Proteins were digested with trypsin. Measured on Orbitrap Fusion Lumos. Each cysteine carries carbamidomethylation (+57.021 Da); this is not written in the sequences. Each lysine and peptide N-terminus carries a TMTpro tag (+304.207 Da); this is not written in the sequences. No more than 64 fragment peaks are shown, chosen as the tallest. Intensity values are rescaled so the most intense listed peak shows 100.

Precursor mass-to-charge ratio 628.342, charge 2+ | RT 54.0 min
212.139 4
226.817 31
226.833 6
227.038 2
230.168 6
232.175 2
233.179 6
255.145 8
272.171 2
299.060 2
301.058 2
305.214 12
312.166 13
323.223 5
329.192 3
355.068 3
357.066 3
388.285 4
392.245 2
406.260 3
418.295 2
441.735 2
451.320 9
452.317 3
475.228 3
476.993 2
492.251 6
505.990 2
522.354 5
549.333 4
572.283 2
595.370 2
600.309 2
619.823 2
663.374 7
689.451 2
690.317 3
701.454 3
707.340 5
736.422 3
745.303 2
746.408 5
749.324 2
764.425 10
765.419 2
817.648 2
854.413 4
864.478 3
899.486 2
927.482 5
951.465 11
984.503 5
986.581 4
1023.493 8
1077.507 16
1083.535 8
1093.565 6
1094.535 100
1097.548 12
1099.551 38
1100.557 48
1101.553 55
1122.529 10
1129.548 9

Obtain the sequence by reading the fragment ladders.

The precursor sits at m/z 628.342 with charge 2+, so the neutral mass is 1254.669 Da.

Beginning at water plus a proton (19.018), read the y ions from the C-terminus:
y2 272.171: +253.153 = possibly P + R
y3 329.192: +57.021 = G
y4 492.251: +163.059 = Y
y6 707.340: +215.089 = possibly N + T, or Q + S
y7 854.413: +147.073 = F
Final y -> MH+: 401.26 = P with the terminal +304.21

For the b series, read from the N-terminus and start from a proton (1.007):
b2 549.333: +548.326 = possibly F + P, or L/I + M, after taking off the terminal +304.21
b3 663.374: +114.041 = N
b4 764.425: +101.051 = T
b5 927.482: +163.057 = Y
b6 984.503: +57.021 = G
MH+ less water exceeds the last b ion by 253.16, corresponding to possibly P + R

Result: PFNTYG(253.153 Da), incomplete where a mass is shown.

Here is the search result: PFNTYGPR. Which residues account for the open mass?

PR weighs 253.154, for the gap of 253.153.
The whole peptide comes to 1254.668 Da, against 1254.669 measured.

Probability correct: 0.99
Fragment annotation: 255.145: y2-NH3 | 272.171: y2 | 305.214: tag ion | 312.166: y3-NH3 | 329.192: y3 | 475.228: y4-NH3 | 492.251: y4 | 549.333: b2 | 619.823: precursor-NH3^2 | 663.374: b3 | 690.317: y6-NH3 | 707.340: y6 | 736.422: a4 | 746.408: b4-H2O | 764.425: b4 | 854.413: y7 | 899.486: a5 | 927.482: b5 | 984.503: b6